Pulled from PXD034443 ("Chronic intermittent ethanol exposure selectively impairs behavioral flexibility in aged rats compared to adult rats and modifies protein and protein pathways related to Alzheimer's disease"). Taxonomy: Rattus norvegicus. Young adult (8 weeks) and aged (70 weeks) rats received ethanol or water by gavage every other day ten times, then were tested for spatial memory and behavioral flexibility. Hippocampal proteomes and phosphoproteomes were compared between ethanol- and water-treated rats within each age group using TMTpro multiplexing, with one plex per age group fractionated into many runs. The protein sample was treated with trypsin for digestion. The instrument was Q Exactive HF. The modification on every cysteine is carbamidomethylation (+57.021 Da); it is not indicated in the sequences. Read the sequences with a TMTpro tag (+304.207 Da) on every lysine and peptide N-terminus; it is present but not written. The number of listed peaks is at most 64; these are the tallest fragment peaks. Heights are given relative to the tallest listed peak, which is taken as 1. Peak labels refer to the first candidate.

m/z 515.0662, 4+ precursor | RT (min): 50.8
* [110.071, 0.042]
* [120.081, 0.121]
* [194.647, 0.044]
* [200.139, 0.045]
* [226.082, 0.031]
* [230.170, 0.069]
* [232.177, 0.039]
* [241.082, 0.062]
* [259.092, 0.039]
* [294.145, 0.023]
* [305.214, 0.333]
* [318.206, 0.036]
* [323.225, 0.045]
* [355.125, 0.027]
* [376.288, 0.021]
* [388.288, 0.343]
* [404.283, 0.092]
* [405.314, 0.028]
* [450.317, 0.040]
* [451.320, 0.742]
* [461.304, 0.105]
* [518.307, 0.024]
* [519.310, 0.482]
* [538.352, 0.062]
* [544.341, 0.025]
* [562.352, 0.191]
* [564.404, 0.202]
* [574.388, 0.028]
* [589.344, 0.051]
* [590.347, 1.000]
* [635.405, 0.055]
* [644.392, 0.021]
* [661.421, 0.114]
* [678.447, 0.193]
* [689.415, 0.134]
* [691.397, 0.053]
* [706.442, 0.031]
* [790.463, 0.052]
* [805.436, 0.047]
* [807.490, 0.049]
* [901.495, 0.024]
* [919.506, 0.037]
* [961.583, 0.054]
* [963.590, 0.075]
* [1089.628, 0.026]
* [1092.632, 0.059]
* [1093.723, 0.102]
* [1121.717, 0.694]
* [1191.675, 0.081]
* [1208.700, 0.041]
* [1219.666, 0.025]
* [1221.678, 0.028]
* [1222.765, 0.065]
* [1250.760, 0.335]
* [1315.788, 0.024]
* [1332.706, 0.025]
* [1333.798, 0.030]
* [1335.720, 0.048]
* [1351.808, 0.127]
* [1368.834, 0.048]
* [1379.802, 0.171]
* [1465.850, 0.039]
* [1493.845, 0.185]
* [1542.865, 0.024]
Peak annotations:
mz,ion
451.320,y1
564.404,y2
678.447,y3
807.490,y4
1368.834,y6
404.283,b1
519.310,b2
590.347,b3
689.415,b4
1121.717,b5
1250.760,b6
1379.802,b7
1493.845,b8
661.421,y3-NH3
790.463,y4-NH3
919.506,y5-NH3
1351.808,y6-NH3
376.288,a1
562.352,a3
1093.723,a5
1222.765,a6
1465.850,a8
241.082,internal EE-H2O
259.092,internal EE
691.397,internal KEE
805.436,internal KEEN
305.214,intact tag
Candidates, best first:
1. VDAVKEENLK (confidence 99%)
Formula: C73[13C]21H160N16[15N]6O27
Calculated monoisotopic mass: 2056.2350 Da
Error: +0.3 ppm
Intensity explained: 75%
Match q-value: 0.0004
Measured neutral mass: 2056.236 Da
Residues whose order the peaks leave open: none